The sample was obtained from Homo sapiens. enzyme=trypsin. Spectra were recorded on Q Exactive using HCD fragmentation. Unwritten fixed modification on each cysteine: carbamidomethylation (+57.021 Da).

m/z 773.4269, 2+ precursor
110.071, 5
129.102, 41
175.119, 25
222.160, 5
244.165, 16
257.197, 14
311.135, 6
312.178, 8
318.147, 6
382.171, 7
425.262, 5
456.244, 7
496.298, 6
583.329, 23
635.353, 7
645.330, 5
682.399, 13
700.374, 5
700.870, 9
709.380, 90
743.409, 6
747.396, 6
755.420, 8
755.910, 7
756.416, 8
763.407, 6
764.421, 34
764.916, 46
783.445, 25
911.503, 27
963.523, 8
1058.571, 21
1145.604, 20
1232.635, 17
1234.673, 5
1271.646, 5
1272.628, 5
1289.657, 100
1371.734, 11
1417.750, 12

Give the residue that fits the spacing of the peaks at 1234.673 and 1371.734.
A gap of 137.061 fits histidine (H), residue mass 137.059.

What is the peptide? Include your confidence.
KKGSSFQTVSALHR
Assignment confidence: 99%

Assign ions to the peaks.
110.071 imm. H; 175.119 y1; 257.197 b2; 312.178 y2; 425.262 y3; 496.298 y4; 583.329 y5; 635.353 b6; 645.330 y12++; 682.399 y6; 700.374 y13-H2O++; 700.870 y13-NH3++; 709.380 y13++; 763.407 b7; 764.421 prec-H2O++; 764.916 prec-NH3++; 783.445 y7; 911.503 y8; 963.523 b9; 1058.571 y9; 1145.604 y10; 1232.635 y11; 1234.673 b12; 1271.646 y12-H2O; 1272.628 y12-NH3; 1289.657 y12; 1371.734 b13; 1417.750 y13

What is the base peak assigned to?
At m/z 1289.657: y12, corresponding to the last 12 residues (GSSFQTVSALHR), charge 1+.